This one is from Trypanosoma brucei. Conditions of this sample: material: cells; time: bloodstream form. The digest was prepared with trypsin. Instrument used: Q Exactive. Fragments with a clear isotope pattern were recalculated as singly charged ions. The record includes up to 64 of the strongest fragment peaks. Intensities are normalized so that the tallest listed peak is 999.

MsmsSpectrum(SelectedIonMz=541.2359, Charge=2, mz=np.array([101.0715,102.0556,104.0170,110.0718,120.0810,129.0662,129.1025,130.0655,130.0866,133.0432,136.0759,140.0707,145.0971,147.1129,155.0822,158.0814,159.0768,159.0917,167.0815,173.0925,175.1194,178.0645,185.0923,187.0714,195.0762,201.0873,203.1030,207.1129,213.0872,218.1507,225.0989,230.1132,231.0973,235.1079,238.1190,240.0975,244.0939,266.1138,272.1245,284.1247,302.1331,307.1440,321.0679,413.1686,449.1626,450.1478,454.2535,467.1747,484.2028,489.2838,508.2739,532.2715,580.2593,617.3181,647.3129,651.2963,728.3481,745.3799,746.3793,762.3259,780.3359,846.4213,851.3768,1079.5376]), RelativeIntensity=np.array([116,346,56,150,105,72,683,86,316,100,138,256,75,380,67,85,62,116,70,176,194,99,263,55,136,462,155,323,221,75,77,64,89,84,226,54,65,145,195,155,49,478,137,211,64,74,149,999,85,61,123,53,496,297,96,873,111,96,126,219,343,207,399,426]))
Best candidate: ETAEAIC[Carbamidomethyl]C[Carbamidomethyl]K, 99%
Formula: C42H72N12O17S2
Calculated mass: 1080.4580 Da
Error: -0.7 ppm
Matched intensity: 61%
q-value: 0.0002
Protein: Probable calcium-transporting ATPase (TBA1, P35315)
Protein positions: 629-637
Protein's organism: Trypanosoma brucei
Observed mass: 1080.457 Da
Fragment annotation: y1 = 147.1129, y2 = 307.1440, y3 = 467.1747, y4 = 580.2593, y5 = 651.2963, y6 = 780.3359, y7 = 851.3768, b2 = 231.0973, b3 = 302.1331, y1-H2O = 129.1025, y1-NH3 = 130.0866, y3-H2O = 449.1626, y3-NH3 = 450.1478, y6-H2O = 762.3259, b2-H2O = 213.0872, b3-H2O = 284.1247, b4-H2O = 413.1686, b5-H2O = 484.2028, a1 = 102.0556, a2 = 203.1030, int TA-CO = 145.0971, int TA-H2O = 155.0822, int TA = 173.0925, int AE = 201.0873, int AEA = 272.1245, int C[Carbamidomethyl]C[Carbamidomethyl] = 321.0679, imm C(cam) = 133.0432